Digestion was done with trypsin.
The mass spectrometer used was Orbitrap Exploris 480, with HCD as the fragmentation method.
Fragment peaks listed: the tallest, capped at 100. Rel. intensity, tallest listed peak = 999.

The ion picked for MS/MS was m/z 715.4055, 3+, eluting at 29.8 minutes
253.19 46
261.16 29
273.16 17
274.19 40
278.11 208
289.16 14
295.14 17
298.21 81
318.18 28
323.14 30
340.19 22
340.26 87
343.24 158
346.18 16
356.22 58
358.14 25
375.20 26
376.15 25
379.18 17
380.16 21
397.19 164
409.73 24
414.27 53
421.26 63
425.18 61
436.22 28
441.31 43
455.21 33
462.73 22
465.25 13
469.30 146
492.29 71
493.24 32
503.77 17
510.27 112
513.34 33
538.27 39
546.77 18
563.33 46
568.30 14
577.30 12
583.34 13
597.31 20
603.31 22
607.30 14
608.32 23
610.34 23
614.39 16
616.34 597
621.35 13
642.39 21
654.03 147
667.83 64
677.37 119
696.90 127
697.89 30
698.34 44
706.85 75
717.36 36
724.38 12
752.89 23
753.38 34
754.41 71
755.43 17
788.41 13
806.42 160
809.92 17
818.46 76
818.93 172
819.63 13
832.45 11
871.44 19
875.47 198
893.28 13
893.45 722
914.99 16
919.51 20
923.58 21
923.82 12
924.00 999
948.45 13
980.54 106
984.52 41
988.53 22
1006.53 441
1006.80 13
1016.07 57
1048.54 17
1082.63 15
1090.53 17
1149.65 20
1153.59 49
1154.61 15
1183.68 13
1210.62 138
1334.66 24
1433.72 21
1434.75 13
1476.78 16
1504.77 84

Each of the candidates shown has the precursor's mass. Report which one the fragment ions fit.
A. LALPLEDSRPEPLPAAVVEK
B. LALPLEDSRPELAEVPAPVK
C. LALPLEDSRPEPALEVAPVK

C
Series b and y, matched ions: 9 for A, 11 for B and 13 for C.

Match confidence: almost certain, 99%
Marked peaks: 924.00 is y17^2; 616.34 is y17^3; 875.47 is y16^2; 818.93 is y15^2; 343.24 is y3; 654.03 is y18^3; 696.90 is y13^2; 980.54 is y18^2; 298.21 is b3; 754.41 is y14^2; 1016.07 is y19^2; 414.27 is y4; 698.34 is internal PLEDSR; 455.21 is internal PLED; 513.34 is y5; 340.19 is internal PLE; 642.39 is y6; 1149.65 is y11; 809.92 is y15-H2O^2; 914.99 is y17-H2O^2
Looks chimeric with: GLMAKPSGEIIETPITANFR, 3+, precursor 715.72. Ions: 608.32 is y5; 818.46 is y7; 871.44 is b9; 919.51 is y8; 984.52 is b10; 1048.54 is y9